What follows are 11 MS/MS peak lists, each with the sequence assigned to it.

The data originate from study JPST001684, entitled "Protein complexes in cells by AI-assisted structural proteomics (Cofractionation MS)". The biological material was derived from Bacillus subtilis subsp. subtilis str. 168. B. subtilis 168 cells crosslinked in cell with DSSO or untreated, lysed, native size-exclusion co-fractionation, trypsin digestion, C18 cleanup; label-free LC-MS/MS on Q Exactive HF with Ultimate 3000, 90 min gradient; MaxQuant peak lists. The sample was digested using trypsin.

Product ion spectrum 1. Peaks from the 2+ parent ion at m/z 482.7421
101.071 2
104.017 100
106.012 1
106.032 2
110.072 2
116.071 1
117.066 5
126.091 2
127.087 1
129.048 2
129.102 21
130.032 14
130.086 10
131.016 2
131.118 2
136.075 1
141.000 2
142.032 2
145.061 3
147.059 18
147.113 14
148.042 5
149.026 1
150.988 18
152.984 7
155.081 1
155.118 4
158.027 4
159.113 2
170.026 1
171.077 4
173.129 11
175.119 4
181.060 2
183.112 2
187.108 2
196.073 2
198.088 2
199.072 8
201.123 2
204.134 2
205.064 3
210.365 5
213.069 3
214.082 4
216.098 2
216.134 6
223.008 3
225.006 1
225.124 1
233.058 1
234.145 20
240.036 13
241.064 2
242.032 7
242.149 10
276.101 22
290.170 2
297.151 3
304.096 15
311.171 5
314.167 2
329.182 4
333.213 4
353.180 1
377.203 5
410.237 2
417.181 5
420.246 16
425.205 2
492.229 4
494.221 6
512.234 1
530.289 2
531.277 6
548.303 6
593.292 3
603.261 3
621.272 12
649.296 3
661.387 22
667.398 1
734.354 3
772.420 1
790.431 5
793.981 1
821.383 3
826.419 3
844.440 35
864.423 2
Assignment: C[+71.0371]ELQSVSK
Confidence: 0.90
Observed mass: 963.470 Da
Peak labels: 147.113: y1+ | 234.145: y2+ | 333.213: y3+ | 420.246: y4+ | 548.303: y5+ | 661.387: y6+ | 790.431: y7+ | 304.096: b2+ | 417.181: b3+ | 129.102: y1-H2O+ | 130.086: y1-NH3+ | 216.134: y2-H2O+ | 530.289: y5-H2O+ | 531.277: y5-NH3+ | 772.420: y7-H2O+ | 147.059: a1+ | 276.101: a2+ | 311.171: LQS-H2O internal | 329.182: LQS internal | 101.071: imm Q

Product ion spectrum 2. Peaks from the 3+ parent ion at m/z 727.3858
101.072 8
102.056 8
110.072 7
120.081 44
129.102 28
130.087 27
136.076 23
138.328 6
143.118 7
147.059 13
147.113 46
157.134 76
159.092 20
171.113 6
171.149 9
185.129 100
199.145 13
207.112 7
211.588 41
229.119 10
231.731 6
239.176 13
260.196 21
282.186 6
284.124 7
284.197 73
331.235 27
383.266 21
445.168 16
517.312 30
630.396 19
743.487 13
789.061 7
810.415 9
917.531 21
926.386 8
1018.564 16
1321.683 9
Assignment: AIVVFSGGQDSTTC[+71.0371]LLWALK
Confidence: 0.90
Observed mass: 2179.136 Da
Peak labels: 147.113: y1+ | 260.196: y2+ | 331.235: y3+ | 517.312: y4+ | 630.396: y5+ | 743.487: y6+ | 917.531: y7+ | 1018.564: y8+ | 1321.683: y11+ | 185.129: b2+ | 284.197: b3+ | 383.266: b4+ | 129.102: y1-H2O+ | 130.087: y1-NH3+ | 157.134: a2+ | 171.149: VV-CO internal | 199.145: VV internal | 101.072: imm Q | 120.081: imm F | 159.092: imm W

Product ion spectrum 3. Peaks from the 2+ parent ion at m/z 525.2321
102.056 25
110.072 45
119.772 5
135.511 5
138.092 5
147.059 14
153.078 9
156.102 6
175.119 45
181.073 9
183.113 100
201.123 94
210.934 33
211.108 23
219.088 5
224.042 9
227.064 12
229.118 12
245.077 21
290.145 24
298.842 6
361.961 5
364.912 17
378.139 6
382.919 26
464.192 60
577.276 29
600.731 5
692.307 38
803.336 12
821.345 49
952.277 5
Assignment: EVEDLC[+71.0371]DR
Confidence: 0.90
Observed mass: 1048.450 Da
Peak labels: 175.119: y1+ | 290.145: y2+ | 464.192: y3+ | 577.276: y4+ | 692.307: y5+ | 821.345: y6+ | 229.118: b2+ | 803.336: y6-H2O+ | 211.108: b2-H2O+ | 102.056: a1+ | 201.123: a2+ | 227.064: ED-H2O internal | 245.077: ED internal

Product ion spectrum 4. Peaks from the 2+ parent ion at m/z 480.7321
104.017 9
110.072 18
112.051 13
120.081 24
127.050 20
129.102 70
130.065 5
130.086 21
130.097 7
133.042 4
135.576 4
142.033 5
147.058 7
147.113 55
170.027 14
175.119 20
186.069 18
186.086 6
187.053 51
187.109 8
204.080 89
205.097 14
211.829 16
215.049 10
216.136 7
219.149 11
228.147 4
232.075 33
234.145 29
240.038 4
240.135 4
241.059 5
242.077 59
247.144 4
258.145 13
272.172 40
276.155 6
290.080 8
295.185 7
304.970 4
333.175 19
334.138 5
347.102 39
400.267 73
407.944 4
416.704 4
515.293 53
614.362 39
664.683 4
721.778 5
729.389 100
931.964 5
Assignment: GC[+71.0371]DVDKPR
Confidence: 0.90
Observed mass: 959.450 Da
Peak labels: 175.119: y1+ | 272.172: y2+ | 400.267: y3+ | 515.293: y4+ | 614.362: y5+ | 729.389: y6+ | 232.075: b2+ | 347.102: b3+ | 204.080: a2+ | 290.080: C[+71.0371]D internal

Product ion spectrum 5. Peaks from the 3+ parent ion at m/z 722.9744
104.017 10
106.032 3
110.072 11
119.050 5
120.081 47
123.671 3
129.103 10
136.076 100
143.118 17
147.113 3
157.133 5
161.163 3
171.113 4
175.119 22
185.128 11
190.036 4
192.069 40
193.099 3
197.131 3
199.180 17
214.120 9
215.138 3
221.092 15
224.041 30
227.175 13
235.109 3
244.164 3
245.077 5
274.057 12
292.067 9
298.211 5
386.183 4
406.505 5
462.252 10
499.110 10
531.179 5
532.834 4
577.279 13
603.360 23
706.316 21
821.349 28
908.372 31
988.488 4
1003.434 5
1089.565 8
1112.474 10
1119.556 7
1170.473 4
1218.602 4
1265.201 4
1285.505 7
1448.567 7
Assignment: YGLTFHYDDFSDEDC[+71.0371]LR
Confidence: 0.90
Observed mass: 2165.901 Da
Peak labels: 175.119: y1+ | 462.252: y3+ | 577.279: y4+ | 706.316: y5+ | 821.349: y6+ | 908.372: y7+ | 1170.473: y9+ | 1285.505: y10+ | 1448.567: y11+ | 221.092: b2+ | 1112.474: b9+ | 193.099: a2+ | 143.118: GL-CO internal | 171.113: GL internal | 197.131: LT-H2O internal | 215.138: LT internal | 235.109: FS internal | 245.077: DE internal | 386.183: TFH internal | 110.072: imm H | 120.081: imm F | 136.076: imm Y

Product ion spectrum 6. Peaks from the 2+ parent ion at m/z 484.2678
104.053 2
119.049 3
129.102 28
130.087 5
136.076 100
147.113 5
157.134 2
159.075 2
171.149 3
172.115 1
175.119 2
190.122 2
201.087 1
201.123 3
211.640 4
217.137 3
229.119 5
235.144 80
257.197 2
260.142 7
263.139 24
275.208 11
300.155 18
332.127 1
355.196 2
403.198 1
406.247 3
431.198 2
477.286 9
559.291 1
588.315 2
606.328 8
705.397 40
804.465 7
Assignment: YVVEAMKK
Confidence: 0.99
Precursor error: +0.2 ppm
Observed mass: 966.521 Da
Peak labels: 147.113: y1+ | 275.208: y2+ | 406.247: y3+ | 477.286: y4+ | 606.328: y5+ | 705.397: y6+ | 804.465: y7+ | 263.139: b2+ | 129.102: y1-H2O+ | 130.087: y1-NH3+ | 257.197: y2-H2O+ | 588.315: y5-H2O+ | 235.144: a2+ | 201.087: EA internal | 201.123: VE-CO internal | 229.119: VE internal | 260.142: MK internal | 300.155: VEA internal | 332.127: EAM internal | 431.198: VEAM internal | 104.053: imm M | 136.076: imm Y

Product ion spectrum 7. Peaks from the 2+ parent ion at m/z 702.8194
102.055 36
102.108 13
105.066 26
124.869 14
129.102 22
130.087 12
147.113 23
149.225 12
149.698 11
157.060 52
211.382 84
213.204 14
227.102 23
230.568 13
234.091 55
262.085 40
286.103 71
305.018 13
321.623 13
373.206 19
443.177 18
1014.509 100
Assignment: SC[+71.0371]EPESITNPEK
Confidence: 0.90
Observed mass: 1403.624 Da
Peak labels: 147.113: y1+ | 373.206: y3+ | 1014.509: y9+ | 262.085: b2+ | 129.102: y1-H2O+ | 130.087: y1-NH3+ | 234.091: a2+ | 443.177: EPES internal | 102.055: imm E

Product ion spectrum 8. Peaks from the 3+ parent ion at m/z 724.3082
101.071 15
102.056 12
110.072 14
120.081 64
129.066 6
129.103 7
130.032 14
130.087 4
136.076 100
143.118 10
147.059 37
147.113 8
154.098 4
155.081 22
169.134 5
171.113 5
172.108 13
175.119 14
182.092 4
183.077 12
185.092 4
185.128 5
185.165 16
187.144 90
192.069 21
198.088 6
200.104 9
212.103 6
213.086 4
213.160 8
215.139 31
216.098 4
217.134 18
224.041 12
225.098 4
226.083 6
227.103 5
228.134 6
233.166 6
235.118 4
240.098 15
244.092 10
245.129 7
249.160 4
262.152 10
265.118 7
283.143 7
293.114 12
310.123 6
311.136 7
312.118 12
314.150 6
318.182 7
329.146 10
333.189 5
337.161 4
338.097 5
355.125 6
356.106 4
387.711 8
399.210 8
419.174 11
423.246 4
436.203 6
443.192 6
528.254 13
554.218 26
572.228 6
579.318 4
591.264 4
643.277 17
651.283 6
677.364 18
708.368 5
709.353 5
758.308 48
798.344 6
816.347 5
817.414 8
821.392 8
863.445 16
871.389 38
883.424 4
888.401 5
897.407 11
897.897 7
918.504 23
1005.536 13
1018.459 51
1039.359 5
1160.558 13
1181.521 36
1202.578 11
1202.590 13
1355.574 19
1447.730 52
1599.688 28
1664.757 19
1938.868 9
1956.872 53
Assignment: QAEQDPFC[+71.0371]YFIDDEHSR
Confidence: 0.90
Observed mass: 2169.903 Da
Peak labels: 175.119: y1+ | 262.152: y2+ | 399.210: y3+ | 528.254: y4+ | 643.277: y5+ | 758.308: y6+ | 871.389: y7+ | 436.203: y7++ | 1018.459: y8+ | 1181.521: y9+ | 591.264: y9++ | 1355.574: y10+ | 1599.688: y12+ | 200.104: b2+ | 329.146: b3+ | 572.228: b5+ | 816.347: b7+ | 182.092: b2-H2O+ | 183.077: b2-NH3+ | 311.136: b3-H2O+ | 312.118: b3-NH3+ | 554.218: b5-H2O+ | 798.344: b7-H2O+ | 101.071: a1+ | 172.108: a2+ | 185.092: DP-CO internal | 213.086: DP internal | 216.098: QD-CO internal | 217.134: PF-CO internal | 225.098: HS internal | 244.092: QD internal | 245.129: PF internal | 419.174: PFC[+71.0371] internal | 102.056: imm E | 110.072: imm H | 120.081: imm F | 136.076: imm Y

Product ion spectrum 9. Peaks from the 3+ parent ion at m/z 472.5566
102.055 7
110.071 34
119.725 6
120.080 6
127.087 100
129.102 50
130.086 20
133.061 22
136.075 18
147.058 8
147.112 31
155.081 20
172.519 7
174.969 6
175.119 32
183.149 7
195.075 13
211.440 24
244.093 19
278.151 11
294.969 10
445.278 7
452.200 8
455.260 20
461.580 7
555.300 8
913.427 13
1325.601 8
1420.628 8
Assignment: GPPNHGFGSIC[+71.0371]MK
Confidence: 0.90
Observed mass: 1414.648 Da
Peak labels: 147.112: y1+ | 278.151: y2+ | 452.200: y3+ | 913.427: y8+ | 155.081: b2+ | 129.102: y1-H2O+ | 130.086: y1-NH3+ | 127.087: a2+ | 110.071: imm H | 120.080: imm F

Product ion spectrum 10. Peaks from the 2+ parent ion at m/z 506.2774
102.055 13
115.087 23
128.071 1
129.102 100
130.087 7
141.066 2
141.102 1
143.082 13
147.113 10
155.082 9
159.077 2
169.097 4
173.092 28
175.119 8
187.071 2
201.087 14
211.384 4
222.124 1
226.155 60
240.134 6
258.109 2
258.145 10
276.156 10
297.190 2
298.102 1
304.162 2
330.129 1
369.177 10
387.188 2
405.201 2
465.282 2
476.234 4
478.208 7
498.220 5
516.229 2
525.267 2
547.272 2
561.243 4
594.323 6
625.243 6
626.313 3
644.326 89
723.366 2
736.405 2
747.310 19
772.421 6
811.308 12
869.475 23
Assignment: AAPKPAAEEK
Confidence: 0.99
Precursor error: +0.6 ppm
Observed mass: 1010.540 Da
Peak labels: 147.113: y1+ | 276.156: y2+ | 405.201: y3+ | 476.234: y4+ | 547.272: y5+ | 644.326: y6+ | 772.421: y7+ | 869.475: y8+ | 143.082: b2+ | 240.134: b3+ | 465.282: b5+ | 736.405: b8+ | 129.102: y1-H2O+ | 130.087: y1-NH3+ | 258.145: y2-H2O+ | 387.188: y3-H2O+ | 626.313: y6-H2O+ | 222.124: b3-H2O+ | 115.087: a2+ | 297.190: APK internal | 330.129: AEE internal | 369.177: PAAE internal | 498.220: PAAEE internal | 594.323: PKPAAE internal | 102.055: imm E

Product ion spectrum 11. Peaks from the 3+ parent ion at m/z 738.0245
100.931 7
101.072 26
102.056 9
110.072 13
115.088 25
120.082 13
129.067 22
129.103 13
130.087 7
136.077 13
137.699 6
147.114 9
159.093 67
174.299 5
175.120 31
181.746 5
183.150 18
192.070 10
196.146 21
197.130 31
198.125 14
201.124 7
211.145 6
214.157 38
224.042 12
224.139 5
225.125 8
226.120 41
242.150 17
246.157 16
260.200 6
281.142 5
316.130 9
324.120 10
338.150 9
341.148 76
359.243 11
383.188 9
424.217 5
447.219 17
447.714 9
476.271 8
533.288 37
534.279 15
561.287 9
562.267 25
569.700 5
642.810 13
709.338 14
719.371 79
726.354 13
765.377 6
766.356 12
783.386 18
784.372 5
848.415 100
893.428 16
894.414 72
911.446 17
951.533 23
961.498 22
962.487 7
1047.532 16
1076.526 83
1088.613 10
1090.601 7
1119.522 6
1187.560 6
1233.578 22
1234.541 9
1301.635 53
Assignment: QIEAHFGQPQDIEWC[+71.0371]LAR
Confidence: 0.90
Observed mass: 2211.052 Da
Peak labels: 175.120: y1+ | 246.157: y2+ | 359.243: y3+ | 533.288: y4+ | 719.371: y5+ | 848.415: y6+ | 961.498: y7+ | 1076.526: y8+ | 1301.635: y10+ | 242.150: b2+ | 726.354: b6+ | 783.386: b7+ | 911.446: b8+ | 1187.560: y9-NH3+ | 642.810: y10-NH3++ | 224.139: b2-H2O+ | 225.125: b2-NH3+ | 424.217: b4-H2O+ | 561.287: b5-H2O+ | 562.267: b5-NH3+ | 281.142: b5-H2O++ | 709.338: b6-NH3+ | 765.377: b7-H2O+ | 766.356: b7-NH3+ | 383.188: b7-H2O++ | 893.428: b8-H2O+ | 894.414: b8-NH3+ | 447.219: b8-H2O++ | 447.714: b8-NH3++ | 1119.522: b10-NH3+ | 1233.578: b11-H2O+ | 1234.541: b11-NH3+ | 101.072: a1+ | 214.157: a2+ | 198.125: QP-CO internal | 226.120: QP internal | 316.130: EW internal | 338.150: EAH internal | 341.148: PQD internal | 102.056: imm E | 110.072: imm H | 120.082: imm F | 159.093: imm W